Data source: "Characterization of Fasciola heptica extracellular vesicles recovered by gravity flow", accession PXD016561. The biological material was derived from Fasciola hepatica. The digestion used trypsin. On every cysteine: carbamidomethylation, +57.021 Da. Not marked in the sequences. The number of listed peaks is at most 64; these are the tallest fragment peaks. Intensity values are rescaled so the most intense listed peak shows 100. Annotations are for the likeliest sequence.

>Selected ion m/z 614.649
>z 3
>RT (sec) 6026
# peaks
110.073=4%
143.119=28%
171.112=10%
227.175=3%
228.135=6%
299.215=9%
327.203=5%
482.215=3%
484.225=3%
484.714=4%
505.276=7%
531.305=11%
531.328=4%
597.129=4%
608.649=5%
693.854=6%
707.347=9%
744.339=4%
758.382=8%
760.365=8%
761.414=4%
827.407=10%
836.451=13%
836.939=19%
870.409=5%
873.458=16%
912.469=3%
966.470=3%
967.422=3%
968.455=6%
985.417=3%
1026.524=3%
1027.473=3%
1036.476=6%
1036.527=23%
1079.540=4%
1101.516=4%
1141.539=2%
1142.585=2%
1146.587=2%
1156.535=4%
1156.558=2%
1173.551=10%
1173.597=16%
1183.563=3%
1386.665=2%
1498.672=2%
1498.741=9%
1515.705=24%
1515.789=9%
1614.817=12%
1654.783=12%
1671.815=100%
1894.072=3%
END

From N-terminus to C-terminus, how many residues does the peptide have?
Peptide length = 16 residues.

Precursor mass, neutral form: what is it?
1840.925 Da; that is (m/z − 1.00728) times 3.

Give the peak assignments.
y4 531.305
y6 +ND 760.365
y7 +L 873.458
y8 +Y 1036.527
y9 +H 1173.597
y11 +NV 1386.665
y11(2+) 693.854
y12 +E 1515.705
y12(2+) 758.382
y13 +V 1614.817
y14 +G 1671.815
b2 +GI 171.112
b3 +G 228.135
b4 +V 327.203
y9-NH3 1156.558
y14-NH3 1654.783
y14-H2O(2+) 827.407
a2 143.119
p-H2O(3+) 608.649
H immonium 110.073

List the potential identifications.
GIGVENVHYLNDGLWR
Assignment confidence: very high
Other candidates: none

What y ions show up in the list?
y4, y6, y7, y8, y9, y11, y12, y13 and y14.

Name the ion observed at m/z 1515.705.
The signal at m/z 1515.705 is annotated y12: the last 12 residues (ENVHYLNDGLWR), charge 1+.

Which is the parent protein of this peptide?
Translation machinery-associated protein 20 (D915_006787, A0A4E0RNF3), residues 162 to 177.